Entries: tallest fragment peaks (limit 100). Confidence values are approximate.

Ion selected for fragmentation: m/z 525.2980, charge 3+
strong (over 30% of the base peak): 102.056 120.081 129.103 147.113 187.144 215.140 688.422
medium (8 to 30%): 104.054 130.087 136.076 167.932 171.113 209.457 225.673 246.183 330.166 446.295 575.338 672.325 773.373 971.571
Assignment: KQQGTETILESLVK (prob. 0.99)
Modifications: none | Chemical formula: C68H120N18O24 | Monoisotopic mass: 1572.8723 Da | Error: -0.1 ppm | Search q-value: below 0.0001 | Precursor neutral mass: 1572.872 Da | Order not fixed by the main ion series: K1-E6, S11-L12
Identified fragments: 102.056 is imm(E); 120.081 is b2-H2O++; 129.103 is y1-H2O+; 130.087 is y1-NH3+; 147.113 is y1+; 215.140 is y4-NH3++; 246.183 is y2+; 330.166 is internal LES; 446.295 is y4+; 575.338 is y5+; 672.325 is b6+; 688.422 is y6+; 773.373 is b7+

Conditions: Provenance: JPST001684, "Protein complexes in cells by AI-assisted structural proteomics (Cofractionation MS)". Taxonomy: Bacillus subtilis subsp. subtilis str. 168. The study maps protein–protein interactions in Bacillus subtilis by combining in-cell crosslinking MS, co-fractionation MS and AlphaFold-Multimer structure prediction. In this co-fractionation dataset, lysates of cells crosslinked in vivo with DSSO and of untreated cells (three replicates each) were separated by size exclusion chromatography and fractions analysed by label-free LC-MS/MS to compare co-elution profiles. The sample: strain: 168. The enzyme used for digestion was trypsin. Source instrument: Q Exactive.